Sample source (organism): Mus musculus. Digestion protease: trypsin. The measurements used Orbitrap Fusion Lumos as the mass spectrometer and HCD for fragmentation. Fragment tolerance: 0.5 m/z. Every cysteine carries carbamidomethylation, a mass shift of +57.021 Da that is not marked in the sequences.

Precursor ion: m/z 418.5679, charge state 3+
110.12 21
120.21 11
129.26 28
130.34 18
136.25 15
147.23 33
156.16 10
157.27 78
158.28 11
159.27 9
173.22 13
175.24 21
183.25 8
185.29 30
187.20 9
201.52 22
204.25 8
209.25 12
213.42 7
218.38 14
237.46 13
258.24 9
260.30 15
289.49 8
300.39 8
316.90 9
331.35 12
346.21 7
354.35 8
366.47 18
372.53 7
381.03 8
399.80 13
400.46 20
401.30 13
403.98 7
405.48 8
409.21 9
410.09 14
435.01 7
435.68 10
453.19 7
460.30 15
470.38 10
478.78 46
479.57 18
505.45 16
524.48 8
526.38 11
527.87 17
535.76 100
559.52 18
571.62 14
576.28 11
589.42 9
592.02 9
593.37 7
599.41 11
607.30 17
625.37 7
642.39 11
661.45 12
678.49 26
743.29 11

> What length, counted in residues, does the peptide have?
Number of residues: 12.

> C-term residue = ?
K = lysine.

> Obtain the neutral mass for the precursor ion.
Result 1252.682 Da; calc: (m/z − 1.00728) × 3.

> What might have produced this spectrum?
#1 ALLSAHDTVAQK (confidence 99%)

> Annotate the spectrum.
110.12,imm H
147.23,y1
157.27,a2
185.29,b2
331.35,y6^2+
346.21,y3
399.80,y7^2+
405.48,b8^2+
478.78,y9^2+
535.76,y10^2+
592.02,y11^2+
593.37,b6
661.45,y6

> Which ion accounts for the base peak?
At m/z 535.76: y10^2+, corresponding to the last 10 residues (LSAHDTVAQK), charge 2+.